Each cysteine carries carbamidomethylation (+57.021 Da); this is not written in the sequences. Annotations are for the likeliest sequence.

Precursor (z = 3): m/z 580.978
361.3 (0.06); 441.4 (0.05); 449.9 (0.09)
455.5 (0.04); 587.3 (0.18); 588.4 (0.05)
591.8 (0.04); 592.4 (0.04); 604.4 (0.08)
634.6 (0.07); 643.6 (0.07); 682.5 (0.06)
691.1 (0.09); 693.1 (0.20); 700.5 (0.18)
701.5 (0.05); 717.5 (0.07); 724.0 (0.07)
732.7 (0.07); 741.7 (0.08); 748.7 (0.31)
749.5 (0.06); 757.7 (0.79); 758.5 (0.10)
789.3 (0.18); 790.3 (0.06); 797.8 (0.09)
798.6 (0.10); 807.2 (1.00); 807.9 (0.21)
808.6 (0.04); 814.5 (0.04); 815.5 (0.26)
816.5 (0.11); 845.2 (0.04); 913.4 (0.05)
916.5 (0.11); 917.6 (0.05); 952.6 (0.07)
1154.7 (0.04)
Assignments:
* 361.3 = y3 +TLK
* 587.3 = y5 +PE
* 700.5 = y6 +L
* 815.5 = y7 +D
* 952.6 = y8 +H
* 643.6 = y11++ +EGF
* 693.1 = y12++ +V
* 757.7 = y13++ +E
* 807.2 = y14++ +V
* 789.3 = b7
* 1154.7 = b10 +HDL
* 691.1 = b12++ +PE
* 741.7 = b13++ +T
* 748.7 = y13-H2O++
* 797.8 = b14++ or y14-H2O++
* 588.4 = y5 isotope
* 701.5 = y6 isotope
* 790.3 = b7 isotope
* 816.5 = y7 isotope
Leading candidate: KVEVEGFHDLPETLK
Confidence: confident
Modified residues: none
Calculated monoisotopic mass: 1739.9094 Da
Share of listed intensity explained: 72%
Bonds covered: 10 of 14
Species: Bdellovibrio bacteriovorus
Neutral mass: 1739.912 Da

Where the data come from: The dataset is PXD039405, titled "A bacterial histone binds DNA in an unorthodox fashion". For digestion, trypsin was used. Peptide fragmentation: CID. MS2 resolution: low (0.5 m/z tolerance).